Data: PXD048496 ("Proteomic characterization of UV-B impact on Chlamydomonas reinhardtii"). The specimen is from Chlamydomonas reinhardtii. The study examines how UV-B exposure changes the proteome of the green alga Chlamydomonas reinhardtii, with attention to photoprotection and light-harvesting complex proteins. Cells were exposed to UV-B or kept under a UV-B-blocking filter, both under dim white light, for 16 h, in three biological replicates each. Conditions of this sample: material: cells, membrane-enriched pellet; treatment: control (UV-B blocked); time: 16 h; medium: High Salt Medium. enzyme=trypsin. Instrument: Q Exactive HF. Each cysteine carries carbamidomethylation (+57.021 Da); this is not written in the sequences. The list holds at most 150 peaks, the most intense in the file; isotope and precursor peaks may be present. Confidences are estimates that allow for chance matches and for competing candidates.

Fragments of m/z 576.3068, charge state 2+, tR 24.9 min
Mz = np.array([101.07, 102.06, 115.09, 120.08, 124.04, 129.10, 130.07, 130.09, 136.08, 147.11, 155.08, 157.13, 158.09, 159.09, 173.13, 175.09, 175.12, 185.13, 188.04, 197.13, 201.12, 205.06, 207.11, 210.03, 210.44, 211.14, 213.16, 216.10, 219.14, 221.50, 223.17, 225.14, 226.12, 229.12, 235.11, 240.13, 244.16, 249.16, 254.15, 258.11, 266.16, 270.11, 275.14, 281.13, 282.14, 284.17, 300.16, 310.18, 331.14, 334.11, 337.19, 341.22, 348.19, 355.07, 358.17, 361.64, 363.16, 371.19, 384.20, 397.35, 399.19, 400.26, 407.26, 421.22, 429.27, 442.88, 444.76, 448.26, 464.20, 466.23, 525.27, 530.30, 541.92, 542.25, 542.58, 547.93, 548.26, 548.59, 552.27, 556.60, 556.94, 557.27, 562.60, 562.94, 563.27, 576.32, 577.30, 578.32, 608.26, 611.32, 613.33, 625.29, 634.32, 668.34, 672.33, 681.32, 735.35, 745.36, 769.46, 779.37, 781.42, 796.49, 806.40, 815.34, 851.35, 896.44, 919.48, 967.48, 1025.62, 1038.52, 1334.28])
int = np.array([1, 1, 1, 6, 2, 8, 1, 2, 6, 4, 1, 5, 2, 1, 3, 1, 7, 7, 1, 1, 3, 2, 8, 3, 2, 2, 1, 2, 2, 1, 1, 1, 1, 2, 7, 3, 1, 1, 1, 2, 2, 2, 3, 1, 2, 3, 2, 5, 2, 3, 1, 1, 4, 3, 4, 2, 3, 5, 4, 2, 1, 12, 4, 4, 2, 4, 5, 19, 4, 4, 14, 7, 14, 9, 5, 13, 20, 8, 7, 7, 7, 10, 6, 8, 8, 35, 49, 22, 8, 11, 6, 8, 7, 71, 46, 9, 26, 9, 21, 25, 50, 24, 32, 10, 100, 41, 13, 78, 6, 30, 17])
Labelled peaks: 175.12 is y1 +R, 611.32 is y5, 668.34 is y6 +G, 781.42 is y7 +I, 896.44 is y8 +D, 967.48 is y9 +A, 1038.52 is y10 +A, 185.13 is b2 +LA, 371.19 is b4 +AD, 158.09 is y1-17, 157.13 is a2, 258.11 is internal AAD, 300.16 is internal ADI, 120.08 is immonium F
Suggested sequence: LAADIGSTTFR
Certainty: firm
PTMs: none
Chemical formula: C50H82N14O17
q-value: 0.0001
Protein: Glycoside hydrolase (CHLRE_03g171050v5, A0A2K3DX29)
Species: Chlamydomonas reinhardtii
Observed mass: 1150.599 Da
Order not shown by the fragments: S7-F10